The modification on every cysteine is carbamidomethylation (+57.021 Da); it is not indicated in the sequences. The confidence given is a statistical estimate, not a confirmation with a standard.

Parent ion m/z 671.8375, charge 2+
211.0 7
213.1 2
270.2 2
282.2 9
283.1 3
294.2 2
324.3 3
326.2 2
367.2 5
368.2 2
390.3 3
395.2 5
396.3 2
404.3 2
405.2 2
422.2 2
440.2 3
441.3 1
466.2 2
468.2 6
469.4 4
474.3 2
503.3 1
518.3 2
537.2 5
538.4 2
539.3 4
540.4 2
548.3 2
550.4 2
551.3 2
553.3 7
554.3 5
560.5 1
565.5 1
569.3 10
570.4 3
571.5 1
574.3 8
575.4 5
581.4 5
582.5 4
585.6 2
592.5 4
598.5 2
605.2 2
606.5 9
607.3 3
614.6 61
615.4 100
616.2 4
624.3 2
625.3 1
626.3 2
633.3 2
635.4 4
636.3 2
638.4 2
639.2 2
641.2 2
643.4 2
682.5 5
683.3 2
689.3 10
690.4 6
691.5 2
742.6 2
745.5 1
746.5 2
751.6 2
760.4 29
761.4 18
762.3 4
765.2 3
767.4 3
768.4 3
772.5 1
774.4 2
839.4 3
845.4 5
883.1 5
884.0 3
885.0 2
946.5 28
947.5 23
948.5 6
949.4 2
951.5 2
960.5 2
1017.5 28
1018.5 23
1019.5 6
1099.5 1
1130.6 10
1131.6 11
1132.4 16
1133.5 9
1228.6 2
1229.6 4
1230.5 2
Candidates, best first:
* LPDGS[+27.9949]YLFQFK - 90%
Molecular formula: C65H91N13O18 | Error: -0.0 ppm | Matched intensity: 36% | From protein: Aminoglycoside phosphotransferase domain-containing protein (TCDM_08893, V5BFW1) | Location: 627-637 | Precursor neutral mass: 1341.660 Da | Residues whose order the peaks leave open: F8-K11
Explained peaks: 569.3 -> y4 | 682.5 -> y5 | 845.4 -> y6 | 960.5 -> y7 | 1017.5 -> y8 | 1132.4 -> y9 | 1229.6 -> y10 | 615.4 -> y10^2 | 211.0 -> b2 | 404.3 -> y3-H2O | 606.5 -> y10-H2O^2 | 570.4 -> y4+i | 683.3 -> y5+i | 1018.5 -> y8+i | 1133.5 -> y9+i | 1230.5 -> y10+i

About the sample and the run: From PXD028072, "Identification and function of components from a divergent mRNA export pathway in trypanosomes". Taxon: Trypanosoma cruzi Dm28c. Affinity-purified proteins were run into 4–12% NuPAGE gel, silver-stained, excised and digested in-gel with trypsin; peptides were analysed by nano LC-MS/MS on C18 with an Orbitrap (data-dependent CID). Cleavage enzyme: trypsin. Recorded on LTQ Orbitrap XL ETD. Fragments were measured at unit resolution, so match them within 0.5 m/z.